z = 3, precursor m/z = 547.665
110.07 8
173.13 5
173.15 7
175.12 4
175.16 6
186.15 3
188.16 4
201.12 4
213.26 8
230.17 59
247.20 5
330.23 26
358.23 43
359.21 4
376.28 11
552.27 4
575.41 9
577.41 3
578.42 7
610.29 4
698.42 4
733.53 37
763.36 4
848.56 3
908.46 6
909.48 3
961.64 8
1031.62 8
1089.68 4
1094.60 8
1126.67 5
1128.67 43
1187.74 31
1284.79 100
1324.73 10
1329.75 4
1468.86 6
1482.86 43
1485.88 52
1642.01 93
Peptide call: [TMT6plex]-EGTYIDK[TMT6plex]K[TMT6plex]
Confidence: 0.80
Other contenders: none
Precursor neutral mass: 1639.973 Da
Marked peaks:
| m/z | ion |
|---|---|
| 376.28 | y1 +K[TMT6plex] |
| 733.53 | y2 +K[TMT6plex] |
| 848.56 | y3 +D |
| 961.64 | y4 +I |
| 359.21 | b1 +[TMT6plex]-E |
| 908.46 | b6 |
| 230.17 | tag ion |

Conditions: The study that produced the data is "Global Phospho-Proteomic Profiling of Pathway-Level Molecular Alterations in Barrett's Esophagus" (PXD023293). The biological material was derived from Homo sapiens. Sample details: material: esophageal biopsy; multiplexed: Barrett's esophagus, paired adjacent normal and non-Barrett's control biopsies. Proteolysis: trypsin. Acquisition instrument: Q Exactive HF-X. Peaks come from MaxQuant's processed lists, in which most multiply charged fragments are given as 1+.